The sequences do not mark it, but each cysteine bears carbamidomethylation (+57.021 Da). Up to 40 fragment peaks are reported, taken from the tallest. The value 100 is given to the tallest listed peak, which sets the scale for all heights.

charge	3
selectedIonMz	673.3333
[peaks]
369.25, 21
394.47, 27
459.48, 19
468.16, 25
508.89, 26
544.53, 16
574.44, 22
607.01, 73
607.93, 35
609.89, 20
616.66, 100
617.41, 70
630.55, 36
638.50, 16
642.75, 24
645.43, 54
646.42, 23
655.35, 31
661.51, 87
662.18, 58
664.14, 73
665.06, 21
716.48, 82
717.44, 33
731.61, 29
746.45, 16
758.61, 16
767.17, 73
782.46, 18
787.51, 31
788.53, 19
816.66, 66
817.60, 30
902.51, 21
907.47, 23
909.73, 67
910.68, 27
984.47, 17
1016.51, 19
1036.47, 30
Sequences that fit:
  EAGEVAKDMANDAAADALKK (0.99)
PTMs: none
Chemical formula: C83H140N24O32S
Calculated mass: 2016.9786 Da
Mass error: -0.3 ppm
Explained intensity: 63%
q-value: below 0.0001
Order not shown by the fragments: G3-E4, K7-D8, A17-K20
Peak identities:
- 616.66: b12++
- 716.48: y7
- 607.01: y18+++
- 767.17: y15++
- 909.73: y18++
- 816.66: y16++
- 645.43: y6
- 630.55: y19+++
- 717.44: y7 isotope
- 787.51: y8
- 731.61: y14++
- 394.47: y8++
- 508.89: y10++
- 468.16: b5-H2O
- 646.42: y6 isotope
- 574.44: y5
- 369.25: b4-H2O
- 902.51: y9
- 609.89: y12++
- 1016.51: y10
- 459.48: y4
- 788.53: y8 isotope
- 782.46: b8-H2O
- 984.47: b10-H2O
- 544.53: y11++

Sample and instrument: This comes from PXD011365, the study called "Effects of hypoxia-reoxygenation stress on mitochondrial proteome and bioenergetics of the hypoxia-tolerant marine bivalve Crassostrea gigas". Sample species: Magallana gigas. The sample: material: gill mitochondria; extract: phosphoprotein-enriched mitochondrial proteins. Proteolytic enzyme: trypsin. MS2 resolution: low (0.5 m/z tolerance).